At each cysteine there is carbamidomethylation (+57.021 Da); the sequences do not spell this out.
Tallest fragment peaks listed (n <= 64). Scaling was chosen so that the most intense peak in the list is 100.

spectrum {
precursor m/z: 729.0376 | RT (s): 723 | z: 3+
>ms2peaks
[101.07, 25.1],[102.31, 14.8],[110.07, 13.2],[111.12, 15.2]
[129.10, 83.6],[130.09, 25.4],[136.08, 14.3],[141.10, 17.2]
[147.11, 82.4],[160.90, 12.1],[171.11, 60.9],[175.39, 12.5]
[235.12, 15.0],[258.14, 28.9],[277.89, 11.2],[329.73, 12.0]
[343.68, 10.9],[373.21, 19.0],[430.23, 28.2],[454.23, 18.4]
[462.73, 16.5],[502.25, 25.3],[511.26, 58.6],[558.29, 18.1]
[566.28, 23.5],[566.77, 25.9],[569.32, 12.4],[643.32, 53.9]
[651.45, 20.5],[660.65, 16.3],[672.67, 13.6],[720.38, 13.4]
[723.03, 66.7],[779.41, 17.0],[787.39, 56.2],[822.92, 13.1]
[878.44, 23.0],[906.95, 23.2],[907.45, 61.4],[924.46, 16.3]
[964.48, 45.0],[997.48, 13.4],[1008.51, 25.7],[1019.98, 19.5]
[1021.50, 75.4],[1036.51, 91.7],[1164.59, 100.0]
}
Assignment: LGSPAPREVEQPHTQQGPEK
ID confidence: near certain
Modified residues: none
Molecular formula: C93H149N29O32
Monoisotopic mass: 2184.0923 Da
Error: -0.6 ppm
Intensity explained: 80%
Source protein: Leucine-rich repeat-containing protein 37A2 (LRRC37A2, A6NM11)
Residues: 1206-1225
Taxon: Homo sapiens
Precursor neutral mass: 2184.091 Da
Peak annotations: 1164.59 (b11); 1036.51 (y19++); 129.10 (y1-H2O); 147.11 (y1); 1021.50 (y9); 723.03 (prec-H2O+++); 907.45 (y16-NH3++); 171.11 (b2); 511.26 (y9++); 787.39 (y7); 643.32 (y17+++); 964.48 (y17++); 258.14 (b3); 430.23 (y4); 566.77 (y10-NH3++); 130.09 (y1-NH3); 502.25 (y9-H2O++); 101.07 (Imm-Q); 566.28 (y10-H2O++); 906.95 (b17++); 878.44 (b16++); 373.21 (y3); 558.29 (y5); 462.73 (y8++); 924.46 (y8); 235.12 (internal PH); 110.07 (Imm-H); 343.68 (y6++)

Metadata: Sample species: Homo sapiens. Conditions of this sample: material: ejaculated spermatozoa. Cleavage enzyme: trypsin. How were the ions fragmented? By HCD.